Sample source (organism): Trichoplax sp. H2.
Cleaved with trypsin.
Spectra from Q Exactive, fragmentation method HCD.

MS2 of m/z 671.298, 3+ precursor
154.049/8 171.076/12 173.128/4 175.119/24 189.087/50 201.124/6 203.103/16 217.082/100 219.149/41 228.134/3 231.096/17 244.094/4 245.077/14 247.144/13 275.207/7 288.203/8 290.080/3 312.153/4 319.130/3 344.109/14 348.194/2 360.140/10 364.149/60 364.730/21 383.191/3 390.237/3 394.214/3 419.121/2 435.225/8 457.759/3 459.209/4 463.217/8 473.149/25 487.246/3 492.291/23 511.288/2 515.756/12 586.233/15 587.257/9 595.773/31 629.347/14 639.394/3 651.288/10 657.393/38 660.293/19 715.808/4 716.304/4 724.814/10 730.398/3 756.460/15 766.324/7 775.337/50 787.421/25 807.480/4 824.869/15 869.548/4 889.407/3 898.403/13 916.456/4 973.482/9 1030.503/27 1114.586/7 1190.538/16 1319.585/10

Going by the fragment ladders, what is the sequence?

The precursor is at m/z 671.298, its charge is 3+, and its neutral mass is 2010.872 Da.

Starting from water plus a proton (19.018), the y series reads from the C-terminus:
y1 175.119: +156.101 = R
y2 288.203: +113.084 = L/I
y4 492.291: +204.088 = tentatively F + G, order unknown
y5 629.347: +137.056 = H
y6 730.398: +101.051 = T
y7 787.421: +57.023 = G
y8 916.456: +129.035 = E
y9 973.482: +57.026 = G
y10 1030.503: +57.021 = G
y11 1190.538: +160.035 = C(+57.02)
y12 1319.585: +129.047 = E
Subtract the last y ion from the whole peptide (MH+): 692.29 = a stretch of undetermined residues

b series, N-terminal residue first, counted from a proton (1.007):
b2 217.082: +216.075 = tentatively D + T, or E + S, order unknown
b3 364.149: +147.067 = F
b4 463.217: +99.068 = V

Between the cleavages of b 463.217 and y 1319.585, by the precursor mass: 230.08 = tentatively E + T, order unknown

These singly charged ions give only part of the sequence: [gap 216.075]FV[gap 230.08]EC[Carbamidomethyl]GGEGTH[gap 204.088]LR. Mass does not tell L from I, so L stands for either.

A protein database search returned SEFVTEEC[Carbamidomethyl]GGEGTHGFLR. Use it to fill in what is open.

SE accounts for the 216.075 gap (calc. 216.075).
TE accounts for the 230.08 gap (calc. 230.090).
GF accounts for the 204.088 gap (calc. 204.090).
Its calculated mass is 2010.874 Da, and the precursor gives 2010.872.

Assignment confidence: 99%
Identified fragments: 173.128 (internal VT-CO); 175.119 (y1); 189.087 (a2); 201.124 (internal VT); 203.103 (internal TE-CO); 217.082 (b2); 219.149 (internal FV-CO); 231.096 (internal TE); 244.094 (internal GGE); 247.144 (internal FV); 288.203 (y2); 290.080 (internal EC[Carbamidomethyl]); 348.194 (internal FVT); 360.140 (internal TEE); 364.149 (b3); 394.214 (y7^2); 419.121 (internal EEC[Carbamidomethyl]); 435.225 (a4); 459.209 (internal VTEE); 463.217 (b4); 487.246 (y9^2); 492.291 (y4); 515.756 (y10^2); 587.257 (y11-NH3^2); 595.773 (y11^2); 629.347 (y5); 651.288 (y12-H2O^2); 660.293 (y12^2); 715.808 (y13-H2O^2); 716.304 (y13-NH3^2); 724.814 (y13^2); 730.398 (y6); 766.324 (y14-H2O^2); 775.337 (y14^2); 787.421 (y7); 824.869 (y15^2); 889.407 (y16-H2O^2); 898.403 (y16^2); 916.456 (y8); 973.482 (y9); 1030.503 (y10); 1190.538 (y11); 1319.585 (y12)